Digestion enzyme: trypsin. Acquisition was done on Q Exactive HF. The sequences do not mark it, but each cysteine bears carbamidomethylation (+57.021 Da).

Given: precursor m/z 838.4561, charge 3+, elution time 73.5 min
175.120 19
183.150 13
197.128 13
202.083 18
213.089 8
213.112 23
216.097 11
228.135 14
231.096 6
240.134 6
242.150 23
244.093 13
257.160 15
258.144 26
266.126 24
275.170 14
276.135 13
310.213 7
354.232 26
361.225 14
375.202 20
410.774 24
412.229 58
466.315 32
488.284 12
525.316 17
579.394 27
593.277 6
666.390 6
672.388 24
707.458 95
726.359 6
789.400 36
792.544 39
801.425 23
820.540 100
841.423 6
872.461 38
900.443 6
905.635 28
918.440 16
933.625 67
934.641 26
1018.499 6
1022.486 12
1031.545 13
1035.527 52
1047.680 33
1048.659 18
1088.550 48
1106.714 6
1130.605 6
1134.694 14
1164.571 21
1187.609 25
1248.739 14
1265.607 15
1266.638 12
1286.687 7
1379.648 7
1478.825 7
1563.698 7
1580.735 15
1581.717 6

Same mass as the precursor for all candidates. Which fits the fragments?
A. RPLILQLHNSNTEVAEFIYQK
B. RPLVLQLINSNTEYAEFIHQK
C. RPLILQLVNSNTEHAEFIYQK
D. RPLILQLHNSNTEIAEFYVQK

The answer is B, RPLVLQLINSNTEYAEFIHQK. Matched b and y ions: 2 for A, 23 for B, 12 for C and 2 for D.

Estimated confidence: 99%
Identified fragments: 175.12 b3-18^2; 202.08 int. NS; 213.09 int. TE-18; 216.10 int. NT; 228.14 int. IN; 231.10 int. TE; 242.15 int. LQ; 257.16 y2-18; 258.14 y2-17; 266.13 int. HQ; 275.17 y2; 310.21 int. PLV; 354.23 b6^2; 410.77 b7^2; 412.23 y3; 466.32 b4; 525.32 y4; 579.39 b5; 666.39 b12-18^2; 672.39 y5; 707.46 b6; 792.54 a7; 801.43 y6; 820.54 b7; 872.46 y7; 905.64 a8; 933.63 b8; 1018.50 y8-17; 1035.53 y8; 1047.68 b9; 1130.61 y19^2; 1134.69 b10; 1164.57 y9; 1248.74 b11; 1265.61 y10; 1379.65 y11; 1478.83 b13; 1563.70 y13-17; 1580.74 y13